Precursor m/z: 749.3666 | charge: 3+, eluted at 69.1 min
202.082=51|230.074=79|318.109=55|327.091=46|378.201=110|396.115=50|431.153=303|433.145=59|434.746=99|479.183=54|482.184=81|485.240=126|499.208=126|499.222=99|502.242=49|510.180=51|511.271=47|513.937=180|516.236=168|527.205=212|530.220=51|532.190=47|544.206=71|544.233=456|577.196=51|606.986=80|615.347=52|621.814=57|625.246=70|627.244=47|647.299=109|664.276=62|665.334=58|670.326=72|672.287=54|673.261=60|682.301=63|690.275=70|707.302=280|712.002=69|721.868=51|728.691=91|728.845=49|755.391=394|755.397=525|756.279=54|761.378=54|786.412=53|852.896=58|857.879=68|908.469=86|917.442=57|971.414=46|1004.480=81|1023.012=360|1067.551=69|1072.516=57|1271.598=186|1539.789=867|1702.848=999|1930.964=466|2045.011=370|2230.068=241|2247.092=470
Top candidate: NSNDIYPISADSTLPFAQHR
Estimated probability: 99%
PTMs: none
Elemental formula: C98H148N28O33
Theoretical neutral mass: 2245.0764 Da
Error: +0.7 ppm
Intensity explained: 58%
Termini: one end was not made by the enzyme
Peak labels: 1702.848 [y15]; 1539.789 [y14]; 755.397 [y6]; 1930.964 [y17]; 544.233 [b5]; 2045.011 [y18]; 1023.012 [y18++]; 431.153 [b4]; 707.302 [b6]; 527.205 [b5-NH3]; 378.201 [y6++]; 434.746 [y7++]; 908.469 [y16++]; 1004.480 [b9]; 690.275 [b6-NH3]; 665.334 [y12++]; 621.814 [y11++]; 917.442 [b8]; 721.868 [y13++]; 202.082 [b2]; 511.271 [y4]

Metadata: The material is from Flavobacterium johnsoniae. Outer membrane or OMV proteins digested by FASP with trypsin; nanoLC (C18 Aurora 25 cm, 60 min gradient) on timsTOF Pro with DDA-PASEF. Sample conditions: medium: CYE medium. Digestion enzyme: trypsin. Data were collected on timsTOF Pro.